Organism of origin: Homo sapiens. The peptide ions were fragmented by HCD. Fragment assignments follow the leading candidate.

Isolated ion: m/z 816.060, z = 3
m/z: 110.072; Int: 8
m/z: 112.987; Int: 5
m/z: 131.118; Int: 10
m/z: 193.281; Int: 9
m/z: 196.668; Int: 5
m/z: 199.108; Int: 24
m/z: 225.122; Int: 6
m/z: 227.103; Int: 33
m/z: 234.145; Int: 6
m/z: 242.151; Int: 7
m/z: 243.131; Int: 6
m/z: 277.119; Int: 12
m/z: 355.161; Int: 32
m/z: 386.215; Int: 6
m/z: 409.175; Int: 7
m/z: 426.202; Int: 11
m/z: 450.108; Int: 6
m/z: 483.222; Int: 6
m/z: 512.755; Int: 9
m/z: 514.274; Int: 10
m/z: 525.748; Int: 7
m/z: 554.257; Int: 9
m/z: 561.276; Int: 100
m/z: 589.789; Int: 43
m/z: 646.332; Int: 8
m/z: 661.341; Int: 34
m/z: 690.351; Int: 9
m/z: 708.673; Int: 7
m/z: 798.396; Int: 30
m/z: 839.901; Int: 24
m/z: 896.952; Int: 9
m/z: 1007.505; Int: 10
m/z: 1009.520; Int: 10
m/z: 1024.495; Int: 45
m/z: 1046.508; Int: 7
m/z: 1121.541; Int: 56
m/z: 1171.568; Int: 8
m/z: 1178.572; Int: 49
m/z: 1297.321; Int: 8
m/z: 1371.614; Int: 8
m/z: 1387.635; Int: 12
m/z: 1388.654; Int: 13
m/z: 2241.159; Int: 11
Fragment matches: 386.22 = y4, 514.27 = y5 +Q, 661.34 = y6 +F, 798.40 = y7 +H, 1024.50 = y9 +PE, 512.76 = y9^2, 1121.54 = y10 +P, 561.28 = y10^2, 1178.57 = y11 +G, 589.79 = y11^2, 646.33 = y12^2 +L, 839.90 = y16^2, 1046.51 = y20^2, 227.10 = b2 +PE, 355.16 = b3 +Q, 426.20 = b4 +A, 554.26 = b5 +Q, 409.18 = b4-17, 199.11 = a2, 110.07 = imm. H
Possible peptides: {"PEQAQTLGQDSLGPPEHFQGGPR": 0.99}
Modifications: none
Formula: C105H160N32O36
Calculated monoisotopic mass: 2445.1673 Da
Cleavages seen: 13 of 22
Taxon: Homo sapiens